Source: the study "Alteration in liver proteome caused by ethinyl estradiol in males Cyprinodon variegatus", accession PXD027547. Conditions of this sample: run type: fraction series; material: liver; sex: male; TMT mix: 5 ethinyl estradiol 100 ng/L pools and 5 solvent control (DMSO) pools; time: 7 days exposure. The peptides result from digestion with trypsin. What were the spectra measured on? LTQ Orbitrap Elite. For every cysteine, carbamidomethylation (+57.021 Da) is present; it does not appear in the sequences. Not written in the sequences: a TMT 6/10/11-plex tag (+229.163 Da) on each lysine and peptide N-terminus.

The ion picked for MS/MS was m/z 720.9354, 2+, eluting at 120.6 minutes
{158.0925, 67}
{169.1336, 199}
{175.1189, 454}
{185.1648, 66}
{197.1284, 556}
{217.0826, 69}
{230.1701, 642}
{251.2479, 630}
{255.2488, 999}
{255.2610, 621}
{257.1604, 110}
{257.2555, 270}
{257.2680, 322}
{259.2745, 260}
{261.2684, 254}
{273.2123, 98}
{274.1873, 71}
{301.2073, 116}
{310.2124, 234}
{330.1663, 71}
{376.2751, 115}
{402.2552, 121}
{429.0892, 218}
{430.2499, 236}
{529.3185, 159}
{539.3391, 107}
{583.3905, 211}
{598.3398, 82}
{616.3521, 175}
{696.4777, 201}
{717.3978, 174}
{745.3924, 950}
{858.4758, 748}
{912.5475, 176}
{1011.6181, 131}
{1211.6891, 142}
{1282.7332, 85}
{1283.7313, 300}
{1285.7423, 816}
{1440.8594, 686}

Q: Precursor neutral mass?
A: From (m/z − 1.00728) × 2 we get 1439.856 Da.

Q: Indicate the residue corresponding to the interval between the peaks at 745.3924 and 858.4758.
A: The difference is 113.0834, which corresponds to leucine or isoleucine (L/I), residue mass 113.0841.

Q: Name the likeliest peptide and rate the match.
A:
- AEVSELPVIVR [near certain, 99%]

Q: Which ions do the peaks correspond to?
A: b5 = 745.3924, b6 = 858.4758, parent = 1440.8594, intact tag = 230.1701, y1 = 175.1189, b2 = 430.2499, internal LPV = 310.2124, y5 = 583.3905, y6 = 696.4777, y8 = 912.5475, b4 = 616.3521, a5 = 717.3978, b3 = 529.3185, y9 = 1011.6181, a2 = 402.2552, b1 = 301.2073, y2-NH3 = 257.1604, a1 = 273.2123, b4-H2O = 598.3398, internal SEL = 330.1663, y2 = 274.1873, y1-NH3 = 158.0925

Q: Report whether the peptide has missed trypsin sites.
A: Zero missed sites.

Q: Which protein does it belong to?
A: Glycine--tRNA ligase (A0A3Q2CK21), residues 709 to 719.

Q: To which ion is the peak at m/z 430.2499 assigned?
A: The ion at m/z 430.2499 is b2, corresponding to the first 2 residues (AE), charge 1+.

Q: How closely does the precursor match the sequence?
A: The calculated m/z equals 720.9348; accordingly, the error equals +0.8 ppm.